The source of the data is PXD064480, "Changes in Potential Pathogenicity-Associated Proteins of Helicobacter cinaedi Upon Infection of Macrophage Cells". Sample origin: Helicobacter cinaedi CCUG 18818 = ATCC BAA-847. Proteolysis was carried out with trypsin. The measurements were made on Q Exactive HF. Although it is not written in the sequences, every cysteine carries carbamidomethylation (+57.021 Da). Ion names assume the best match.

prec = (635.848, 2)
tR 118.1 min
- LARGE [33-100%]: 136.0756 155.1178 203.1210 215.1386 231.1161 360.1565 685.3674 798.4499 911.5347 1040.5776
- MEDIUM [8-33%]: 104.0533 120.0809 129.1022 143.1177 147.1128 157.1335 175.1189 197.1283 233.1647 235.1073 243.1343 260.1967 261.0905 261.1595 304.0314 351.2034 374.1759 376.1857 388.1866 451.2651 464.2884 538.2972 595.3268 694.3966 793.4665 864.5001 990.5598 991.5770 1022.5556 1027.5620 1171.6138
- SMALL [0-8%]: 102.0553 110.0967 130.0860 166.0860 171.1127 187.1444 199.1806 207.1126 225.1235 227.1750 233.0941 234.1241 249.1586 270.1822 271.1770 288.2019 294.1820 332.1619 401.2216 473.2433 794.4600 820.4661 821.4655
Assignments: immonium E = 102.06, immonium M = 104.05, immonium F = 120.08, immonium Y = 136.08, y1 = 175.12, internal-IL-CO = 199.18, a2 = 203.12, internal-FS-CO = 207.11, internal-EI-CO = 215.14, internal-EI-H2O = 225.12, internal-IL = 227.18, b2 = 231.12, internal-ME-CO = 233.09, internal-LF-CO = 233.16, internal-FS = 235.11, internal-EI = 243.13, internal-ME = 261.09, internal-LF = 261.16, y2-NH3 = 271.18, y2 = 288.20, a3 = 332.16, b3 = 360.16, internal-MEI = 374.18, y3 = 451.27, b4 = 473.24, y4 = 538.30, y5 = 685.37, y6 = 798.45, y7 = 911.53, y8-H2O = 1022.56, y8 = 1040.58, y9 = 1171.61
Interpretation: VMEILFSYIR
ID confidence: confident
Mods: none; Formula: C60H95N13O15S; Calculated monoisotopic mass: 1269.6791 Da; Bond coverage: 9 of 9; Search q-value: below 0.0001; Protein: ABC transporter ATP-binding protein (ybbA, A0AAI8QFW9); Neutral mass: 1269.681 Da